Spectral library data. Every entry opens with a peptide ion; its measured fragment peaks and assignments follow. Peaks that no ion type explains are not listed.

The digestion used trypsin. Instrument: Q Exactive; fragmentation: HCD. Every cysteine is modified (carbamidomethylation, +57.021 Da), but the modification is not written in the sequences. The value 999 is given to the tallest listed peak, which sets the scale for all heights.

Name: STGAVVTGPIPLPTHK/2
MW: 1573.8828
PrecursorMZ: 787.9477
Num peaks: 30
189.086 66 b2
228.097 191 b3-H2O
228.133 117 internal GAV
230.112 72 internal TGA
246.107 173 b3
284.170 134 y2
289.148 189 a4
299.133 178 b4-H2O
317.144 667 b4
327.203 62 internal GAVV
329.180 70 internal TGAV
388.217 275 a5
398.201 279 b5-H2O
416.212 472 b5
464.262 108 y4-H2O
482.270 707 y4
497.272 104 b6-H2O
515.279 54 b6
546.303 61 internal PLPTH
598.317 61 b7-H2O
655.345 104 b8-H2O
674.393 88 y6-H2O
692.406 999 y6
902.546 373 y8
941.552 85 y9-H2O
959.562 659 y9
1042.597 71 y10-H2O
1060.613 926 y10
1159.682 743 y11
1258.751 159 y12
P(correct): 0.99

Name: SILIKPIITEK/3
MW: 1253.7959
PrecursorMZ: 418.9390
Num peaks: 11
129.102 715 y1-H2O
130.086 104 y1-NH3
147.112 195 y1
173.128 999 a2
201.122 200 b2
377.203 119 y3
414.761 58 y7^2+
490.284 77 y4
527.848 59 y9^2+
700.421 450 y6
828.517 155 y7
P(correct): 0.99

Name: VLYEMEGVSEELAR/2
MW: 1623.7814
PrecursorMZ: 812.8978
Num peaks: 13
136.076 699 immonium Y
175.119 356 y1
185.165 470 a2
213.160 425 b2
265.117 299 internal YE-CO
293.114 629 internal YE
704.356 655 y6
860.450 999 y8
989.487 815 y9
1103.517 256 y10-NH3
1120.533 925 y10
1249.577 509 y11
1412.634 424 y12
P(correct): 0.99

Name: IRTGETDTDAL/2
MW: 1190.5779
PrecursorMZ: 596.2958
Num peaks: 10
86.097 560 immonium L/I
132.102 425 y1
203.139 255 y2
253.165 158 b2-NH3
270.192 144 b2
428.710 130 b8-H2O^2+
557.306 170 b5
773.379 410 b7
989.453 999 b9
1060.490 191 b10
P(correct): 0.99

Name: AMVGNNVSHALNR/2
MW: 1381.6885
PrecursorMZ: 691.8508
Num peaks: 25
175.090 645 a2
175.119 269 y1
186.125 94 internal NV-CO
203.085 999 b2
214.116 83 internal NV
289.161 152 y2
385.182 221 internal VGNN
402.246 187 y3
455.748 84 y8^2+
473.279 397 y4
512.769 105 y9^2+
541.277 301 y10^2+
570.232 136 b6-NH3
582.298 121 y11-NH3^2+
590.812 358 y11^2+
610.338 445 y5
669.297 121 b7-NH3
683.339 240 parent-NH3^2+
697.373 992 y6
796.444 345 y7
910.481 304 y8
1024.530 300 y9
1064.516 214 y10-NH3
1081.548 710 y10
1180.603 300 y11
P(correct): 0.99